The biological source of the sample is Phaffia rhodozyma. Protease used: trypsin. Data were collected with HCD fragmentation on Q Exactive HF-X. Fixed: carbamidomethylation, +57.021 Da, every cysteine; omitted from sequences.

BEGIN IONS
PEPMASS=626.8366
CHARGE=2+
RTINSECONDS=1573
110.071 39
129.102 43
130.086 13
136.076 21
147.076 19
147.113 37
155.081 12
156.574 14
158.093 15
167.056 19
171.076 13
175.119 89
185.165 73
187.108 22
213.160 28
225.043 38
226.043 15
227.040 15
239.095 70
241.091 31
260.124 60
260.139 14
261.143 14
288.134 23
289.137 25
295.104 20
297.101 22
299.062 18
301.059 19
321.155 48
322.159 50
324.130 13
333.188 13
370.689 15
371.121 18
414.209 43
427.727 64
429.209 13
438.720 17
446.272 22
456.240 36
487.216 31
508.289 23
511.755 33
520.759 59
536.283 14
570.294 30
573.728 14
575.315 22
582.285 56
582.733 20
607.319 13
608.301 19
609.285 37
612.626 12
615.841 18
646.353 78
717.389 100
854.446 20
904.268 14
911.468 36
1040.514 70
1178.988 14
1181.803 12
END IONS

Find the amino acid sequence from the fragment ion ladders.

Neutral mass 1251.659 Da (precursor m/z 626.8366, 2+).

The y series goes from the C-terminus, and its starting value is water plus a proton (19.018):
y1 175.119: +156.101 = R
y3 333.188: +158.069 = a gap, perhaps A + S, or G + T
y4 446.272: +113.084 = L/I
y5 575.315: +129.043 = E
y6 646.353: +71.038 = A
y7 717.389: +71.036 = A
y8 854.446: +137.057 = H
y9 911.468: +57.022 = G
y10 1040.514: +129.046 = E
The last y ion falls 212.15 short of MH+, which corresponds to a gap, perhaps L/I + V

For the b series, read from the N-terminus and start from a proton (1.007):
b2 213.160: +212.153 = a gap, perhaps L/I + V
b(n) 536.283: +323.123 = a gap, perhaps H + W
b(n) 607.319: +71.036 = A

What the steps support is <gap 212.153>EGHAAEL<gap 158.069>R; they leave the rest open. Each L may be isoleucine.

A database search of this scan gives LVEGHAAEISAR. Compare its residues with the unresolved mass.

The gap of 212.153 is LV, calculated 212.152.
The gap of 158.069 is SA, calculated 158.069.
The whole peptide comes to 1251.657 Da, against 1251.659 measured.

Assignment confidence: 99%
Interpreted peaks: imm(H) (110.071) | y1-17 (158.093) | y1 (175.119) | a2 (185.165) | b2 (213.160) | int. EGH (324.130) | y3 (333.188) | y8(2+) (427.727) | y4 (446.272) | y9(2+) (456.240) | a5 (508.289) | y10-18(2+) (511.755) | y10(2+) (520.759) | b5 (536.283) | y11(2+) (570.294) | y5 (575.315) | b6 (607.319) | y6 (646.353) | y7 (717.389) | y8 (854.446) | y9 (911.468) | y10 (1040.514)